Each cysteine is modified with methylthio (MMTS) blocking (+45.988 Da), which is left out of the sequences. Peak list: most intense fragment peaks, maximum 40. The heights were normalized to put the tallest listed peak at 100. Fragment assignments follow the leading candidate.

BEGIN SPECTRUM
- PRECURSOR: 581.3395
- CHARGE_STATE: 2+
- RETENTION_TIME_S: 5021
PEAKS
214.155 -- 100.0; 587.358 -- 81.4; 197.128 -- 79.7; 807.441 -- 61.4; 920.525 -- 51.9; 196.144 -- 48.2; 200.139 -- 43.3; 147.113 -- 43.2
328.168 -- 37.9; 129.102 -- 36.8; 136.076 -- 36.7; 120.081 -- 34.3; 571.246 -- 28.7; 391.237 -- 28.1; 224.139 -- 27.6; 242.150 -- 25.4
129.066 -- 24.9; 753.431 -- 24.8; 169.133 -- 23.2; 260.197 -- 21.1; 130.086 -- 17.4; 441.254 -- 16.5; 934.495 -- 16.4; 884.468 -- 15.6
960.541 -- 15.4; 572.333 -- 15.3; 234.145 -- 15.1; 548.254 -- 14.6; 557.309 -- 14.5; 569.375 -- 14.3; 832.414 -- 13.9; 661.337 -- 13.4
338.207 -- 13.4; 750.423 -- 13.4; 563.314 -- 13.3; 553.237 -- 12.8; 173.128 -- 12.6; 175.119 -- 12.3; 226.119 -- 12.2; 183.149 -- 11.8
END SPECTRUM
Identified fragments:
  147.113 y1
  260.197 y2
  391.237 y3
  587.358 y5
  750.423 y6
  807.441 y7
  920.525 y8
  242.150 b2
  129.102 y1-18
  130.086 y1-17
  224.139 b2-18
  338.207 b3-17
  557.309 b5-18
  753.431 b7-18
  884.468 b8-18
  214.155 a2
  572.333 precursor-18(2+)
  169.133 int(PV-28)
  197.128 int(PV)
  328.168 int(PVM)
  441.254 int(PVMI)
  136.076 immonium Y
Peptide matches:
1) QIIGYPVMIK, 0.99
Mods: none; Calculated mass: 1160.6628 Da; Share of listed intensity explained: 69%; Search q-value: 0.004; Organism: Marchantia polymorpha; Precursor neutral mass: 1160.664 Da; Peptide ends: one end was not made by the enzyme; Residues the ladder does not order: Q1-I2, P6-V7

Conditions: The sample comes from Marchantia polymorpha. Digested with trypsin. Mass spectrometer Orbitrap Exploris 480, fragmentation HCD.